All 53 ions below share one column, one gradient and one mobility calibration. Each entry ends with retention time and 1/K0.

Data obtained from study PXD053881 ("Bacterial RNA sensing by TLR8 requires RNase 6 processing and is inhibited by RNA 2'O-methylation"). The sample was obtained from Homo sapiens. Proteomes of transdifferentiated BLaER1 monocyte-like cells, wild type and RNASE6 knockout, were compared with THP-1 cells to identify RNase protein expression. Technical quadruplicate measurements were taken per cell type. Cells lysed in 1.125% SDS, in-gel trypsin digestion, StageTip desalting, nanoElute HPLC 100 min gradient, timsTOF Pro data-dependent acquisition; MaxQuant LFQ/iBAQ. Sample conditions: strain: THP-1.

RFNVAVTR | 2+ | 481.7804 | 15.0 min | 0.797
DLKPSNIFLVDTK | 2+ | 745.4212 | 66.3 min | 1.029
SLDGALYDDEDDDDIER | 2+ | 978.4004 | 53.9 min | 1.118
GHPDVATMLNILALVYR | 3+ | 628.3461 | 92.7 min | 0.902
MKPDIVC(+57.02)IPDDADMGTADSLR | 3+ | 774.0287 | 67.6 min | 0.902
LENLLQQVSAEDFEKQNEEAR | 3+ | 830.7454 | 70.4 min | 0.954
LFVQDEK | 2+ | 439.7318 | 18.2 min | 0.788
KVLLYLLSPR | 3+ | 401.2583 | 63.5 min | 0.734
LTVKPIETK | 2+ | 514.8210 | 15.9 min | 0.914
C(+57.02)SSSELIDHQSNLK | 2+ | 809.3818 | 19.7 min | 1.037
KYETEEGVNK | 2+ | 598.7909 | 6.2 min | 0.899
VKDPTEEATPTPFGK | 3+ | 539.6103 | 31.3 min | 0.814
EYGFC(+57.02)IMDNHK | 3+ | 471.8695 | 44.2 min | 0.777
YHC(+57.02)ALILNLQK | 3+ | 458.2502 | 48.3 min | 0.747
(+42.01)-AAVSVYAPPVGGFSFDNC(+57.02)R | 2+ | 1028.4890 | 86.7 min | 1.206
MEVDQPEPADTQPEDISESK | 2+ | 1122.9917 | 41.5 min | 1.196
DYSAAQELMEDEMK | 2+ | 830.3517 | 70.3 min | 1.044
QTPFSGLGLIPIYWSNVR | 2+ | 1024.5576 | 92.1 min | 1.184
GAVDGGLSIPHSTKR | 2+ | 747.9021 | 21.0 min | 1.023
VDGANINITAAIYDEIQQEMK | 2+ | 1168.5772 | 91.6 min | 1.212
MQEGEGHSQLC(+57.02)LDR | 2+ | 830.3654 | 19.9 min | 1.029
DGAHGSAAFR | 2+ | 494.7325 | 6.8 min | 0.808
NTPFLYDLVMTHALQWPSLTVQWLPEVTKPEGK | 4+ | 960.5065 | 95.1 min | 1.135
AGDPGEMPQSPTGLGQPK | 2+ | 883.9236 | 38.5 min | 1.054
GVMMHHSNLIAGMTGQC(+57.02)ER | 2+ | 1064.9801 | 36.5 min | 1.205
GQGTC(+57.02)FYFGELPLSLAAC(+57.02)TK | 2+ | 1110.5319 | 87.4 min | 1.228
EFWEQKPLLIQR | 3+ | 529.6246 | 63.4 min | 0.778
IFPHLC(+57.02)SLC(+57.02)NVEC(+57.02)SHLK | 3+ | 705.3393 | 56.5 min | 0.921
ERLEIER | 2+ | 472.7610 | 11.8 min | 0.804
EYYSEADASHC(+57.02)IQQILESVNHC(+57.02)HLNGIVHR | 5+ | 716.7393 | 83.1 min | 0.923
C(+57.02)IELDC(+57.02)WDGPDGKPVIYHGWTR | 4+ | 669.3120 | 71.5 min | 0.926
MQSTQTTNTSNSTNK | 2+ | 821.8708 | 2.7 min | 1.036
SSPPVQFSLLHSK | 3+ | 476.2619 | 50.1 min | 0.822
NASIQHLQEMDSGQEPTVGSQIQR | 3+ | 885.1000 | 47.7 min | 0.966
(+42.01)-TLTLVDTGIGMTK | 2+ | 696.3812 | 76.7 min | 1.000
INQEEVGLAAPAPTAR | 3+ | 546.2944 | 41.0 min | 0.910
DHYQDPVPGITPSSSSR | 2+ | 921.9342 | 37.0 min | 1.089
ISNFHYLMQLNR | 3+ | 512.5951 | 57.8 min | 0.763
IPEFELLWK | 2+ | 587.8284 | 83.7 min | 0.888
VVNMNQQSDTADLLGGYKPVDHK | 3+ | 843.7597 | 50.5 min | 0.987
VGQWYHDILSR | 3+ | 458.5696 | 55.2 min | 0.741
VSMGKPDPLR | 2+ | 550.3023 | 19.3 min | 0.882
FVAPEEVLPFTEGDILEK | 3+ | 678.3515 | 86.6 min | 0.941
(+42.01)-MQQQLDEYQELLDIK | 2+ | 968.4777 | 87.3 min | 1.177
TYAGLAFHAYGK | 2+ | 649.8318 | 40.3 min | 0.992
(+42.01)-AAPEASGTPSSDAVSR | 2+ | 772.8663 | 17.7 min | 0.984
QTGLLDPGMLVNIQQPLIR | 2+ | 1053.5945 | 88.1 min | 1.211
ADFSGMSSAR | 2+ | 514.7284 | 19.1 min | 0.841
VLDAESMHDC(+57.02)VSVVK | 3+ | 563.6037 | 42.5 min | 0.801
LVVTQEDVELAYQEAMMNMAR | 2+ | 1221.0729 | 89.2 min | 1.281
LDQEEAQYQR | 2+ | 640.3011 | 12.1 min | 0.930
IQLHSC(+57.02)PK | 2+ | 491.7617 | 7.3 min | 0.872
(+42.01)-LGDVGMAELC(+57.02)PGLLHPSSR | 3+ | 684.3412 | 77.3 min | 0.927